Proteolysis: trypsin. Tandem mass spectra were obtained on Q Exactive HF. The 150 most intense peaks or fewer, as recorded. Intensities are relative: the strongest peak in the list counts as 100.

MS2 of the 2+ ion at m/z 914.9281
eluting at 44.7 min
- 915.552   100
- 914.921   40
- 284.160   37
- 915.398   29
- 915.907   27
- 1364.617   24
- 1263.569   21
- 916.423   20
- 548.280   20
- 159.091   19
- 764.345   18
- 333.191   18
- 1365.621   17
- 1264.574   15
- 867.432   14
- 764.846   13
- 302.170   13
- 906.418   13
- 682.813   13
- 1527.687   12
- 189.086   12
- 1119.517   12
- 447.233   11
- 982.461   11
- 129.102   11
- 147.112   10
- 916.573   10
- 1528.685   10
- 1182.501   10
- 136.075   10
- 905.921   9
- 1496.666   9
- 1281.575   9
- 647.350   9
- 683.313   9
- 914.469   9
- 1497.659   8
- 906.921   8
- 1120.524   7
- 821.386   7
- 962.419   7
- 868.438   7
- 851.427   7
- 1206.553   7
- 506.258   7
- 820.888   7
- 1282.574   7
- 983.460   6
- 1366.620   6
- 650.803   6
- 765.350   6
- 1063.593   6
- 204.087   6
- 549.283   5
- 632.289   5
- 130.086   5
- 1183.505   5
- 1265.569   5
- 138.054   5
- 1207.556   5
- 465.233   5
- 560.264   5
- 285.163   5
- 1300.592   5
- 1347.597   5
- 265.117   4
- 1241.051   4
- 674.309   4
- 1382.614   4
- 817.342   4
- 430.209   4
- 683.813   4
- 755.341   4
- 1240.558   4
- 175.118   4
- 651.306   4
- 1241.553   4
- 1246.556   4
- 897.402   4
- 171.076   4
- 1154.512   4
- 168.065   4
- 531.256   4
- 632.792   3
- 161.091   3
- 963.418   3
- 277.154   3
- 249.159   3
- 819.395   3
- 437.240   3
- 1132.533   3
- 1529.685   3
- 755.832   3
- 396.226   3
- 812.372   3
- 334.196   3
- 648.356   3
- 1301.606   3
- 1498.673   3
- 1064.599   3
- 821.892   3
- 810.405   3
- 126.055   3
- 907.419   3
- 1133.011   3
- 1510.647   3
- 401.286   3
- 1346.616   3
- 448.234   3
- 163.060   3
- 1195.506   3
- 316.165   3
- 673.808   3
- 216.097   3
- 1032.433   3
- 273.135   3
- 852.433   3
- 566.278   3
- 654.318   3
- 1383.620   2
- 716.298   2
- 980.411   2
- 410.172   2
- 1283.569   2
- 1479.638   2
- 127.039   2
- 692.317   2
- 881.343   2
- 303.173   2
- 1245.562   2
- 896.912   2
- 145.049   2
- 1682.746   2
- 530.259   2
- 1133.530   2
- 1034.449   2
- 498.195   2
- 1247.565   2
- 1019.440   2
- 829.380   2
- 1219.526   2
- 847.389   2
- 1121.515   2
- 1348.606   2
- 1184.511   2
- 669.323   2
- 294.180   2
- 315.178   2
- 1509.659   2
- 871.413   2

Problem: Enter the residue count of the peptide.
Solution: Peptide length = 16 residues.

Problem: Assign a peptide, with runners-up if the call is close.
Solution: STIYTGSHDGYVTNWK
Reliability: 99%

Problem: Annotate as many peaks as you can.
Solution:
y1-H2O 129.10
y1-NH3 130.09
imm(Y) 136.08
y1 147.11
imm(W) 159.09
a2 161.09
b2-H2O 171.08
b2 189.09
internal TN 216.10
internal IY-CO 249.16
internal YT 265.12
internal IY 277.15
b3-H2O 284.16
b3-H2O+i 285.16
b3 302.17
b3+i 303.17
y2-H2O 315.18
y2-NH3 316.17
y2 333.19
y2+i 334.20
y3-NH3 430.21
a4 437.24
y3 447.23
y3+i 448.23
b4 465.23
y4-NH3 531.26
y4 548.28
y4+i 549.28
y9^2 560.26
b5 566.28
y11^2 632.29
y11^2+i 632.79
y5 647.35
y5+i 648.36
y12-H2O^2 673.81
y12-H2O^2+i 674.31
y12^2 682.81
y12^2+i 683.31
y12^2+2i 683.81
b7-H2O 692.32
y13-H2O^2 755.34
y13-NH3^2 755.83
y13^2 764.35
y13^2+i 764.85
y13^2+2i 765.35
y6 810.41
y14-NH3^2 812.37
a8 819.40
y14^2 820.89
y14^2+i 821.39
y14^2+2i 821.89
b8-H2O 829.38
b8 847.39
y7 867.43
y7+i 868.44
y15^2 871.41
precursor-H2O^2 905.92
precursor-NH3^2 906.42
precursor-NH3^2+i 906.92
precursor-NH3^2+2i 907.42
precursor^2 914.92
b9 962.42
b9+i 963.42
y8 982.46
y8+i 983.46
b10 1019.44
y9 1119.52
y9+i 1120.52
a11 1154.51
b11 1182.50
b11+i 1183.51
b11+2i 1184.51
y10 1206.55
y10+i 1207.56
y11-H2O 1245.56
y11-NH3 1246.56
y11-NH3+i 1247.57
y11 1263.57
y11+i 1264.57
y11+2i 1265.57
b12 1281.58
b12+i 1282.57
b12+2i 1283.57
y12-H2O 1346.62
y12-NH3 1347.60
y12-NH3+i 1348.61
y12 1364.62
y12+i 1365.62
y12+2i 1366.62
b13 1382.61
b13+i 1383.62
b14-NH3 1479.64
b14 1496.67
b14+i 1497.66
b14+2i 1498.67
y13-H2O 1509.66
y13-NH3 1510.65
y13 1527.69
y13+i 1528.69
y13+2i 1529.69
b15 1682.75

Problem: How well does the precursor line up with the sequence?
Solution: By calculation the m/z is 914.9287, which means an error of -0.6 ppm.